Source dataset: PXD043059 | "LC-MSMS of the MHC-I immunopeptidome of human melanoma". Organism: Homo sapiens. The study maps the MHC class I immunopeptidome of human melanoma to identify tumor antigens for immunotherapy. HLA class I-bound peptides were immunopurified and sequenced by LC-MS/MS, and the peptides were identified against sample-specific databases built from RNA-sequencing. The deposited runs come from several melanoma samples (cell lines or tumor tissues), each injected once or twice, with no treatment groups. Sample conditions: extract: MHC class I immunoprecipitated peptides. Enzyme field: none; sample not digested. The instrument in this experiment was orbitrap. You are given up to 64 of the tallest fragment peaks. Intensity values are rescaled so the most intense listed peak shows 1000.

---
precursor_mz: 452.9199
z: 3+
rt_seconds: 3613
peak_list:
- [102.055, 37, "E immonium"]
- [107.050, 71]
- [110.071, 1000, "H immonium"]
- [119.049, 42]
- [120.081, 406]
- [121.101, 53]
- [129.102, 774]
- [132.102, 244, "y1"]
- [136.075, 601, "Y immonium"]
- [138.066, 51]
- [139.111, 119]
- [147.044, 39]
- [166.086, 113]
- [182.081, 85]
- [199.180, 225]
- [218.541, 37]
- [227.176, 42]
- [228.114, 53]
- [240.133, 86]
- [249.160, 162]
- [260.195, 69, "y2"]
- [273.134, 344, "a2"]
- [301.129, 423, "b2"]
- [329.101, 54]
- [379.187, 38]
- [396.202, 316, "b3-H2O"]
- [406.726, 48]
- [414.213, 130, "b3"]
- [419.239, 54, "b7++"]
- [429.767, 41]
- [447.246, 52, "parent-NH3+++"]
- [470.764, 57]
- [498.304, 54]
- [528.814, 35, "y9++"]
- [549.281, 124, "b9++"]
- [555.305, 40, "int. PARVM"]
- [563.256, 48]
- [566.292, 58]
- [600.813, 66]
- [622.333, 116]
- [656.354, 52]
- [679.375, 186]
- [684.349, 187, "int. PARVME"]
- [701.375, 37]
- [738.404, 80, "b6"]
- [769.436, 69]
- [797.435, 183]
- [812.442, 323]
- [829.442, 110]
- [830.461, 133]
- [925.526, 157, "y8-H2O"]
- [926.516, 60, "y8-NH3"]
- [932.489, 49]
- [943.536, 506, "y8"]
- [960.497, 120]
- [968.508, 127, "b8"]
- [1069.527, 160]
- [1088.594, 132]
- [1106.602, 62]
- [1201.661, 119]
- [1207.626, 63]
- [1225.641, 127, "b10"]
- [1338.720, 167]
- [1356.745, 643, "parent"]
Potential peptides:
* HYLPARVMEKL	99%
Mods: none; Formula: C62H101N17O15S; Monoisotopic mass: 1355.7384 Da; Share of listed intensity explained: 52%; Cleavages seen: 7 of 10; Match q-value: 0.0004; Source protein: Tyrosine-protein phosphatase non-receptor type 13 (PTPN13, Q12923); Taxon: Homo sapiens; Order taken from the database: H1-Y2, P4-R6